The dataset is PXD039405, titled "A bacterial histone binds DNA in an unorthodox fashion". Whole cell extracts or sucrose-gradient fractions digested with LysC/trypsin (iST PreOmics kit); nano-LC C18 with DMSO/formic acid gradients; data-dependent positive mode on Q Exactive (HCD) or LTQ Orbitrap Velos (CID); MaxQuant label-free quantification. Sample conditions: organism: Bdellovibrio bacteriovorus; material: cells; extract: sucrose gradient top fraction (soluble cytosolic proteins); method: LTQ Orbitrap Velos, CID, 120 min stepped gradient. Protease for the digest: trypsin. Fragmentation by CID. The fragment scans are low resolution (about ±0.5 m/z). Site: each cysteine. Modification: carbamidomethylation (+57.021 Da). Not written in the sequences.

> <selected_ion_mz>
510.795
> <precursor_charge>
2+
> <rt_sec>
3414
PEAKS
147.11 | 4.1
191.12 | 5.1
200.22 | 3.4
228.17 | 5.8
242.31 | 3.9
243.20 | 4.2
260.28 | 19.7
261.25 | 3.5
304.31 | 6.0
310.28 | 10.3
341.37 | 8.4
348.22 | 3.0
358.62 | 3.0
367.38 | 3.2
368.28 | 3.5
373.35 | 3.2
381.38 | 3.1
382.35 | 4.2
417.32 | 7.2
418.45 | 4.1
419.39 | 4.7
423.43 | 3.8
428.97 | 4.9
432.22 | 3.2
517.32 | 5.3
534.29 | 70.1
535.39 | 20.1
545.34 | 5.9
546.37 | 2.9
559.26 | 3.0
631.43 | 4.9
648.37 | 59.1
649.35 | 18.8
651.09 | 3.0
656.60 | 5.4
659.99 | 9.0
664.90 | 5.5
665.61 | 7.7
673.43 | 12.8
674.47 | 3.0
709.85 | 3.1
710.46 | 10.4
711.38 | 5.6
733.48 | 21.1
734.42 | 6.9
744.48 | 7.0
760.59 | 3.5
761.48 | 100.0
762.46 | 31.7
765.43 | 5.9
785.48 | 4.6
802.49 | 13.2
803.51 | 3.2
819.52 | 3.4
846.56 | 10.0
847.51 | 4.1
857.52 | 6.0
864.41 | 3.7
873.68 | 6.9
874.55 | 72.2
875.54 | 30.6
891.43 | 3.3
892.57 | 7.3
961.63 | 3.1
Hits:
* RVYDNILK: 99%
Modifications: none
Explained intensity: 70%
Backbone bonds with an ion: 6 of 7
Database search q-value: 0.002
Peak identities: 147.11: y1 | 228.17: a2 | 242.31: y2-H2O | 243.20: y2-NH3 | 260.28: y2 | 373.35: y3 | 419.39: b3 | 517.32: b4-NH3 | 534.29: b4 | 535.39: b4 M+1 | 631.43: b5-NH3 | 648.37: b5 | 649.35: b5 M+1 | 733.48: a6 | 744.48: b6-NH3 | 761.48: b6 | 762.46: b6 M+1 | 765.43: y6 | 846.56: y7-H2O or a7 | 857.52: b7-NH3 | 874.55: b7 | 875.54: b7 M+1